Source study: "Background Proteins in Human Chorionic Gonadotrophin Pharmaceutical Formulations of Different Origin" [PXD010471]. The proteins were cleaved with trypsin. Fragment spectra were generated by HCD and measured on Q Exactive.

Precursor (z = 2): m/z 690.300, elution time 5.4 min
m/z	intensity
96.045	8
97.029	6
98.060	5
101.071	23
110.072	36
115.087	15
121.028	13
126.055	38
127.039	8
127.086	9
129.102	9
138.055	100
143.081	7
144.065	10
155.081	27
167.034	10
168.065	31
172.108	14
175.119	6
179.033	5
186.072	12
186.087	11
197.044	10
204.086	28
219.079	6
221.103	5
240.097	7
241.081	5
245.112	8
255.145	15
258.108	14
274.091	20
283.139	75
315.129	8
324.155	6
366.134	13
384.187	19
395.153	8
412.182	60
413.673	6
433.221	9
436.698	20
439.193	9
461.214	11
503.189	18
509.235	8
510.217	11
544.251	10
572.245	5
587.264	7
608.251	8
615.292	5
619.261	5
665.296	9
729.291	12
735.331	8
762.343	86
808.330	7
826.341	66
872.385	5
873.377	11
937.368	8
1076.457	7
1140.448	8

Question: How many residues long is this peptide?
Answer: Number of residues: 13.

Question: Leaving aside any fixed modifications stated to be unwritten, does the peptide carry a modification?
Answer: Yes. On the peptide: oxidation on M11.

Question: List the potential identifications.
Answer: AAPGQEPPEHM[+15.9949]AE (confidence 0.99)

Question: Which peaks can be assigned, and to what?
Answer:
101.071  immonium Q
110.072  immonium H
115.087  a2
143.081  b2
283.139  PGQ internal
315.129  GQE internal
324.155  EPP internal
366.134  y3
412.182  PGQE internal
413.673  y7^2
439.193  y4-64
461.214  PPEH internal
503.189  y4
509.235  PGQEP internal
572.245  b11-18^2
587.264  y11-64^2
608.251  b12-17^2
619.261  y11^2
729.291  y6
762.343  y7-64
808.330  y7-18
826.341  y7
937.368  y8-18
1076.457  y10-64
1140.448  y10

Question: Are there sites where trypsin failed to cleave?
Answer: None.

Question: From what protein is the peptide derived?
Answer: Sulfhydryl oxidase 1 (QSOX1, O00391), residues 615 to 627.

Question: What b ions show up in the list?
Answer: b2.